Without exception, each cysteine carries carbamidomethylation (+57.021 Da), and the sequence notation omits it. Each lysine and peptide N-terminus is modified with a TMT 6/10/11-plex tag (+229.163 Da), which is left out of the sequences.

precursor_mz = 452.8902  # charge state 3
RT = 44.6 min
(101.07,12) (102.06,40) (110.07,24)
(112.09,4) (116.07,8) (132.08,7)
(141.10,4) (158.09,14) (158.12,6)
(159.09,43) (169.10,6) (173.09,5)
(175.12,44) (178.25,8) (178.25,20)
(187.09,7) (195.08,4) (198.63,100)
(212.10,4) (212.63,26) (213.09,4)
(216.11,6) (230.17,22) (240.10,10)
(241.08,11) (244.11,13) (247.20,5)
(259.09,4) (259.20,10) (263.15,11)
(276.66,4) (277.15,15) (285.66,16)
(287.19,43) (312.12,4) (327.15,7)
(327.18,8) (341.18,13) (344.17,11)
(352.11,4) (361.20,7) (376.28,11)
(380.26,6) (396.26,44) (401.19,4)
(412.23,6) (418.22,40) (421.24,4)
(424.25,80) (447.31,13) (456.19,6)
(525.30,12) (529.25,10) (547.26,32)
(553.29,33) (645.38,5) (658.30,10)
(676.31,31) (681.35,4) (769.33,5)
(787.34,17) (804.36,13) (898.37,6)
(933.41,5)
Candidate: GHEQEEGWR
ID confidence: 99%
PTMs: only the fixed ones | Molecular formula: C55[13C]4H86N17[15N]O19 | Calculated monoisotopic mass: 1355.6421 Da | Mass error: +4.9 ppm | Share of listed intensity explained: 69% | Cleavages seen: 8 of 8 | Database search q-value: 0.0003 | Source protein: Succinate--CoA ligase (ADP-forming) (Dhaf_2065, B8FRW4) | Position in protein: 344-352 | Measured neutral mass: 1355.649 Da | Order taken from the database: none
Annotated peaks: b(2) at 424.25 | y(1) at 175.12 | a(2) at 396.26 | imm. W at 159.09 | b(1) at 287.19 | imm. E at 102.06 | y(3) at 418.22 | b(3) at 553.29 | y(4) at 547.26 | y(5) at 676.31 | b(2)^2 at 212.63 | imm. H at 110.07 | cleaved tag at 230.17 | y(6)-NH3 at 787.34 | b(3)^2 at 277.15 | y(1)-NH3 at 158.09 | b(4)^2 at 341.18 | y(6) at 804.36 | internal-GW at 244.11 | imm. Q at 101.07 | a(3) at 525.30 | internal-EE-H2O at 241.08 | y(2)-NH3 at 344.17 | y(5)-H2O at 658.30 | a(1) at 259.20 | y(4)-H2O at 529.25 | y(2) at 361.20 | internal-GW-CO at 216.11 | y(7) at 933.41 | imm. R-NH3 at 112.09 | internal-EE at 259.09 | y(3)-NH3 at 401.19 | b(4) at 681.35

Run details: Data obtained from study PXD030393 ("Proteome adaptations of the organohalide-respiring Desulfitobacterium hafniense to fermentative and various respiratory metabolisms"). The sample analysed here came from Desulfitobacterium hafniense DCB-2. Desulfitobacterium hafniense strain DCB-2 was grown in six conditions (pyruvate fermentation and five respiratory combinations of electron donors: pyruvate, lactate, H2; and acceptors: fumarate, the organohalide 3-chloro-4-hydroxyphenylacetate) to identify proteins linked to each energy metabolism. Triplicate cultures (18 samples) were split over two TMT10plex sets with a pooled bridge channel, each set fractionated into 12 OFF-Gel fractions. The sample: strain: DCB-2; material: cells; extract: OFF-Gel peptide fraction; fraction: 03. Proteolysis was carried out with trypsin. Note that the data were acquired on Orbitrap Fusion Lumos with HCD fragmentation.